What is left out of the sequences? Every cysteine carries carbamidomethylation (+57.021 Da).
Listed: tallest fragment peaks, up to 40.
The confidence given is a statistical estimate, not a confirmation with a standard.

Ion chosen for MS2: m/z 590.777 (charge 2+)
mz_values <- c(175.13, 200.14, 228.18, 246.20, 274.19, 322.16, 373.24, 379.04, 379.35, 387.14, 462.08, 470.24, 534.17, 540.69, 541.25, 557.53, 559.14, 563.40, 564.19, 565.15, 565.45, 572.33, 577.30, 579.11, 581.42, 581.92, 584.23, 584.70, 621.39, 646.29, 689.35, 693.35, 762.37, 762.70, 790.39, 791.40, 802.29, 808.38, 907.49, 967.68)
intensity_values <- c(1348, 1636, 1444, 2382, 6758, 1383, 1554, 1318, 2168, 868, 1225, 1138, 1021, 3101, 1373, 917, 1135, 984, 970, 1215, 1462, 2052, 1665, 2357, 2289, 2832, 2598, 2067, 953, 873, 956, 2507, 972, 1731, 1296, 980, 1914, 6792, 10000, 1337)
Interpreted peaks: 175.13 -> y1, 322.16 -> y2, 379.35 -> y3, 565.15 -> y4, 693.35 -> y5, 808.38 -> y6, 907.49 -> y7, 274.19 -> b2, 373.24 -> b3, 802.29 -> b6, 790.39 -> y6-H2O, 470.24 -> b4-H2O, 246.20 -> a2, 581.92 -> prec-H2O++
Peptide: SWVDQWGFR
ID confidence: 99%
Molecular formula: C56H73N15O14 | Theoretical neutral mass: 1179.5461 Da | Intensity explained: 53% | From protein: Pyruvate, water dikinase (AB1Y20_008811, A0AB34IRL0) | Position in protein: 680-688 | Stretches of unproven order: S1-W2

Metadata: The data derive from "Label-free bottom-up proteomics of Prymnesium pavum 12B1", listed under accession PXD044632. In terms of species, the sample is from Prymnesium parvum. The sample: strain: 12B1; material: lyophilized cell pellet; extract: tryptic peptides (urea/SDS lysate). The protein sample was treated with trypsin for digestion. Acquisition details: instrument Orbitrap Fusion, fragmentation CID. The fragment scans are low resolution (about ±0.5 m/z).